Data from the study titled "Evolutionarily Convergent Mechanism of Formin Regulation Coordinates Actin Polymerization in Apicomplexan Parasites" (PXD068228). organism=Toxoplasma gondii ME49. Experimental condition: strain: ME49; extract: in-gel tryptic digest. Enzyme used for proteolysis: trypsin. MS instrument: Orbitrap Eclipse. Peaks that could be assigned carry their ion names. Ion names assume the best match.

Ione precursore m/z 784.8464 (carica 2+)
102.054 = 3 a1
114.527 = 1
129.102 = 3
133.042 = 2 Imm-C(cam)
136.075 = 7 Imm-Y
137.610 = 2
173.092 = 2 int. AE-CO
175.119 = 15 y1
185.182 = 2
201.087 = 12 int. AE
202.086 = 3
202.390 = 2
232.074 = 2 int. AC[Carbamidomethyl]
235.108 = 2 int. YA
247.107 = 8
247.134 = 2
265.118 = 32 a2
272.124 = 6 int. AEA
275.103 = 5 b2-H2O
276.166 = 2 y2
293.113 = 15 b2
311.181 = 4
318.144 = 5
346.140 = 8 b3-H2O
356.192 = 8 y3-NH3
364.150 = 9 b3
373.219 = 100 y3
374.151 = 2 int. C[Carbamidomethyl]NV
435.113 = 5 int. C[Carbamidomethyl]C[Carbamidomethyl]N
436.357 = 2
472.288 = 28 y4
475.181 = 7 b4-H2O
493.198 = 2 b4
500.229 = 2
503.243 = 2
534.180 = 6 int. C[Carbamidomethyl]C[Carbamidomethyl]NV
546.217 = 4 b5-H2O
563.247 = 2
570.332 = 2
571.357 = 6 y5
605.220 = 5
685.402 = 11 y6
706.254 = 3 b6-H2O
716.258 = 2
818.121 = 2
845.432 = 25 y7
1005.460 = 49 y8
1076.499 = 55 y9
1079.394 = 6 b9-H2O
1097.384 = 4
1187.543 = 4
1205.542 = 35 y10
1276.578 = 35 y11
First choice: EYAEAC[Carbamidomethyl]C[Carbamidomethyl]NVVPTR
Certainty: very strong, 99%
PTMs: carbamidomethylation on C6 and carbamidomethylation on C7; Molecular formula: C64H101N19O23S2; Calculated monoisotopic mass: 1567.6759 Da; Mass error: +1.5 ppm; Intensity explained: 90%; Bonds covered: 11 of 12; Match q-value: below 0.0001; Protein: Uncharacterized protein (TGME49_232800, S8EZP4); Order not fixed by the main ion series: E1-Y2